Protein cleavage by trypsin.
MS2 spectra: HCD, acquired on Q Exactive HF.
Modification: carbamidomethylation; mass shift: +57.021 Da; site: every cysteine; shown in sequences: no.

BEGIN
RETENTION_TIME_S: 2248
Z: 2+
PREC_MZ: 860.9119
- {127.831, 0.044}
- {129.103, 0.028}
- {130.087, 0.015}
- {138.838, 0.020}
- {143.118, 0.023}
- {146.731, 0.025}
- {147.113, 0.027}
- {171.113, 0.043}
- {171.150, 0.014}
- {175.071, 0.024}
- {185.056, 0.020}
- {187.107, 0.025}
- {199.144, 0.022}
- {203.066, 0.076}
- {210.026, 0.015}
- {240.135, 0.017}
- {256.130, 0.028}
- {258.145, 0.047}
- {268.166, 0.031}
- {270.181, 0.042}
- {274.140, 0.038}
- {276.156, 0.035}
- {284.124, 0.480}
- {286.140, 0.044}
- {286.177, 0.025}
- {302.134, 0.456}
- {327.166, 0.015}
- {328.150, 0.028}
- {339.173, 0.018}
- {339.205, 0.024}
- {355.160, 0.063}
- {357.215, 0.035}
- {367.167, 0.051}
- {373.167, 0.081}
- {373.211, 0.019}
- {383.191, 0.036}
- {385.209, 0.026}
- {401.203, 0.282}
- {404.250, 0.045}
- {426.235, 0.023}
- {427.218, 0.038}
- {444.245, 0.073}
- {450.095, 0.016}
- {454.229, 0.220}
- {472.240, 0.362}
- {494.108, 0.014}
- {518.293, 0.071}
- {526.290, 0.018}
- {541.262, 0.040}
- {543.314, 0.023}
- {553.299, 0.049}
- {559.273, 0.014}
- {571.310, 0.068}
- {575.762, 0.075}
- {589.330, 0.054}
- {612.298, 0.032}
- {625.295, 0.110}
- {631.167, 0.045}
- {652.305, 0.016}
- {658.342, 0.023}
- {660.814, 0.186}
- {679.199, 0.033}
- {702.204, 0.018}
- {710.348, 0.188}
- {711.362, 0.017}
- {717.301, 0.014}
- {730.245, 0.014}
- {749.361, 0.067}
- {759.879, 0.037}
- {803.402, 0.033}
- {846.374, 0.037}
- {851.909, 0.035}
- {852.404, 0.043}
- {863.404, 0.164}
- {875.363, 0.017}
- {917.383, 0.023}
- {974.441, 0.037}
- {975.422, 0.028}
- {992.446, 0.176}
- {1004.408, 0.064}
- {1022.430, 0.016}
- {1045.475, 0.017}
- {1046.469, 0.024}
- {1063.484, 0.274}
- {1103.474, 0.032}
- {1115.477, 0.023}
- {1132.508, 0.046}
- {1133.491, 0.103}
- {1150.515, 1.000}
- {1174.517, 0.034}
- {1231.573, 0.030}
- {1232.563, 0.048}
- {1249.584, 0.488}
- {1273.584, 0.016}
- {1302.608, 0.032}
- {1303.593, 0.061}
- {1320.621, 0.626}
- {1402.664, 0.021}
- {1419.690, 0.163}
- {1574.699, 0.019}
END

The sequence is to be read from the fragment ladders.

Converting the precursor at m/z 860.9119 (2+) to neutral mass gives 1719.809 Da.

From the C-terminus, the y series, with water plus one proton (19.018) as its origin:
y1 147.113: +128.095 = K
y2 276.156: +129.043 = E
y3 404.250: +128.094 = K
y4 518.293: +114.043 = N
y5 589.330: +71.037 = A
y6 749.361: +160.031 = C(+57.02)
y7 863.404: +114.043 = N
y8 992.446: +129.042 = E
y9 1063.484: +71.038 = A
y10 1150.515: +87.031 = S
y11 1249.584: +99.069 = V
y12 1320.621: +71.037 = A
y13 1419.690: +99.069 = V
From the last y ion to the whole peptide (MH+): 301.13 = a stretch of undetermined residues

b ladder, starting at 1.007 for a proton, read from the N-terminus:
b2 203.066: +202.059 = a gap that fits A + M, or D + S (order open)
b3 302.134: +99.068 = V
b4 401.203: +99.069 = V
b5 472.240: +71.037 = A
b6 571.310: +99.070 = V
b7 658.342: +87.032 = S
b? 1574.699: +916.357 = a stretch of undetermined residues
Subtracting water and the last b ion from MH+: 128.11 = K

These singly charged ions give only part of the sequence: [202.059]VVAVSAENCANKEK.

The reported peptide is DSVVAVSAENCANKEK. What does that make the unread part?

202.059 = DS (calculated 202.059)
Total: 1719.810 Da calculated, 1719.809 Da from the precursor.

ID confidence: confident, 99%
Fragment matches: 129.103 y1-18; 130.087 y1-17; 143.118 VA-28 internal; 147.113 y1; 171.113 VA internal; 171.150 VV-28 internal; 175.071 a2; 185.056 b2-18; 187.107 SV internal; 199.144 VV internal; 203.066 b2; 258.145 y2-18; 268.166 SVV-18 internal; 270.181 VVA internal; 274.140 a3; 276.156 y2; 284.124 b3-18; 286.177 SVV internal; 302.134 b3; 357.215 SVVA internal; 373.211 a4; 383.191 b4-18; 401.203 b4; 404.250 y3; 444.245 a5; 454.229 b5-18; 472.240 b5; 518.293 y4; 543.314 a6; 553.299 b6-18; 571.310 b6; 575.762 y10(2+); 589.330 y5; 625.295 y11(2+); 652.305 y12-17(2+); 658.342 b7; 660.814 y12(2+); 710.348 y13(2+); 711.362 b8-18; 749.361 y6; 759.879 y14(2+); 803.402 y15(2+); 846.374 y7-17; 851.909 precursor-18(2+); 852.404 precursor-17(2+); 863.404 y7; 974.441 y8-18; 975.422 y8-17; 992.446 y8; 1045.475 y9-18; 1063.484 y9; 1115.477 b11-17; 1133.491 y10-17; 1150.515 y10; 1231.573 y11-18; 1232.563 y11-17; 1249.584 y11; 1302.608 y12-18; 1303.593 y12-17; 1320.621 y12; 1402.664 y13-17; 1419.690 y13; 1574.699 b15